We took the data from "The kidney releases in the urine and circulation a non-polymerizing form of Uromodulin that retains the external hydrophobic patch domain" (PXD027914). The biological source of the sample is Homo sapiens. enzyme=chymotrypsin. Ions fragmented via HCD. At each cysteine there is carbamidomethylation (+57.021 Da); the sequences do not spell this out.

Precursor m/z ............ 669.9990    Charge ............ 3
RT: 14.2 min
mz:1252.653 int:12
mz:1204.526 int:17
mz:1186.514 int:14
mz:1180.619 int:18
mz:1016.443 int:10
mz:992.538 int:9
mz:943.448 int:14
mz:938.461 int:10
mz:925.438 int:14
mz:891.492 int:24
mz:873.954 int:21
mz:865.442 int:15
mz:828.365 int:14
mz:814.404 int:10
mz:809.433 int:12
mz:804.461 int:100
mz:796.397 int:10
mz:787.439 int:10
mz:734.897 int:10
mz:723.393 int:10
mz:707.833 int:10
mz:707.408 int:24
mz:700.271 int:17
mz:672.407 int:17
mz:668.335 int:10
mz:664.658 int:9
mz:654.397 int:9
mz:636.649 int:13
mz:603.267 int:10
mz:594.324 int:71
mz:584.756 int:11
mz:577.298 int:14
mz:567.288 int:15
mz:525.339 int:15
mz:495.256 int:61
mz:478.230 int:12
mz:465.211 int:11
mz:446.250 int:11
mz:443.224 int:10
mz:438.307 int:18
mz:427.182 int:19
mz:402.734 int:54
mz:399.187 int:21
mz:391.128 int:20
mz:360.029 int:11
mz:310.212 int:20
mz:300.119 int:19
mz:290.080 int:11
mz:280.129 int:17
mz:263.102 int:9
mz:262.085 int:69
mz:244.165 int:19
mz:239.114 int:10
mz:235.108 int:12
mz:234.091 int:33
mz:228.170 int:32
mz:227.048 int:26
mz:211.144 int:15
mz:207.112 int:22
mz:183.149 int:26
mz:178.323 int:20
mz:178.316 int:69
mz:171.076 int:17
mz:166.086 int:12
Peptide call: TCEATHKTSTSPIVKSFN
Probability: 0.99
Runners-up: none close
Chemical formula: C85H138N24O30S; Termini: one end was not made by the enzyme; Order not shown by the fragments: T1-C2, A4-T5, K15-S16
Fragment ions: 183.149 (int. PI-CO), 207.112 (int. SF-CO), 211.144 (int. PI), 228.170 (int. VK), 234.091 (a2+), 235.108 (int. SF), 239.114 (int. TH), 262.085 (b2+), 263.102 (y2-NH3+), 280.129 (y2+), 290.080 (int. CE), 310.212 (int. PIV), 391.128 (b3+), 402.734 (y7++), 438.307 (int. PIVK), 446.250 (y8++), 465.211 (b8++), 478.230 (y4-NH3+), 495.256 (y4+), 525.339 (int. PIVKS), 577.298 (y5-NH3+), 594.324 (y5+), 672.407 (int. PIVKSF), 700.271 (b6+), 707.408 (y6+), 707.833 (b13++), 723.393 (y13++), 787.439 (y7-NH3+), 804.461 (y7+), 809.433 (y15++), 828.365 (b7+), 865.442 (y16-NH3++), 873.954 (y16++), 891.492 (y8+), 938.461 (b17++), 992.538 (y9+), 1016.443 (b9+), 1180.619 (y11+), 1186.514 (b11-H2O+), 1204.526 (b11+)